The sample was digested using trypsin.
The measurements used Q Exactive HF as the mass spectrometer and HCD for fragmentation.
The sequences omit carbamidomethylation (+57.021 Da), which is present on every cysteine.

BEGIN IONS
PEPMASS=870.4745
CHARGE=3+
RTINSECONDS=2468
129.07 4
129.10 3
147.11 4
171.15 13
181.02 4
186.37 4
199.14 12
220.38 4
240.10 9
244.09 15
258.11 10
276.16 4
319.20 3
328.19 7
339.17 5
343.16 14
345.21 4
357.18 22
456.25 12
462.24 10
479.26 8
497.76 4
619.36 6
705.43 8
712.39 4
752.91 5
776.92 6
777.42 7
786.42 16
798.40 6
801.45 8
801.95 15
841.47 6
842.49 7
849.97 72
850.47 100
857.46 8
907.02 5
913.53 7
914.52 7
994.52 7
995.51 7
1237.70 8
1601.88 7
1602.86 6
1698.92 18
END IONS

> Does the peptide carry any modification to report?
The answer is no.

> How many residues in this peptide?
23 residues long.

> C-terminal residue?
Lysine [K].

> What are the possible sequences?
#1 VVEQVNEIPPGVQLIHAPQVWEK [99%]

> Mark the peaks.
147.11 → y1
276.16 → y2
462.24 → y3
786.42 → y6
857.46 → y7
994.52 → y8
497.76 → y8²⁺
752.91 → y13²⁺
1601.88 → y14
801.45 → y14²⁺
1698.92 → y15
849.97 → y15²⁺
199.14 → b2
328.19 → b3
456.25 → b4
798.40 → b7
129.10 → y1-H2O
841.47 → y15-NH3²⁺
171.15 → a2
240.10 → int(EQ-H2O)
244.09 → int(NE)
258.11 → int(EQ)
339.17 → int(VEQ-H2O)
343.16 → int(VNE)
357.18 → int(VEQ)
479.26 → int(PPGVQ)
801.95 → y14²⁺+i
850.47 → y15²⁺+i
995.51 → y8+i